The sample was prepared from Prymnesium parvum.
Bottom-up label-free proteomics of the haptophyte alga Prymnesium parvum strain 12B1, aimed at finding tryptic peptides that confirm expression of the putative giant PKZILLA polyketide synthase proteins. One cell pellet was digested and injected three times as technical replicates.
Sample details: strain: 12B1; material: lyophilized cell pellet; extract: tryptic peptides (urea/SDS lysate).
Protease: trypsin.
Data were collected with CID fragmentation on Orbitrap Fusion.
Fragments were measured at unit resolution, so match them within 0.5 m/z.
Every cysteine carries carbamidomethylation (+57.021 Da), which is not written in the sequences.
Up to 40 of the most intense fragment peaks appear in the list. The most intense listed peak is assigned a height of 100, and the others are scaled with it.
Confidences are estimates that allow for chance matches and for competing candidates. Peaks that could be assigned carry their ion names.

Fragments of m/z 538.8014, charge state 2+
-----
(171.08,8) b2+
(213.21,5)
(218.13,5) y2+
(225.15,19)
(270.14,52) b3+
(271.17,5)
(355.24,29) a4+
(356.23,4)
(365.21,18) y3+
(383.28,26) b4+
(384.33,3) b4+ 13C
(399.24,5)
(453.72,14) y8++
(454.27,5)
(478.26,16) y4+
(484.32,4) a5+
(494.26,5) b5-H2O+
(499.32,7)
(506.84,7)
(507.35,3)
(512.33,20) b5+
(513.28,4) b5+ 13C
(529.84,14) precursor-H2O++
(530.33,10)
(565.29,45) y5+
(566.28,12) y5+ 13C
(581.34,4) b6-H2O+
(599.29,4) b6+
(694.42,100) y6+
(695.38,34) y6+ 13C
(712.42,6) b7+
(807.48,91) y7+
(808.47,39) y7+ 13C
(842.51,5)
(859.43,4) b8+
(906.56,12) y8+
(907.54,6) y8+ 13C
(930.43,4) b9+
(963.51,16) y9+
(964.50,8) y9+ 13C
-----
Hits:
  IGVIESLM(ox)AK (99%)
Formula: C47H85N11O15S | Calculated monoisotopic mass: 1075.5947 Da | Precursor mass error: -6.0 ppm | Share of listed intensity explained: 89% | Bonds covered: 9 of 9 | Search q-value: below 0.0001 | Protein: Phosphoglycerate kinase (AB1Y20_022475, A0AB34JJ34) | Taxon: Prymnesium parvum | Observed mass: 1075.588 Da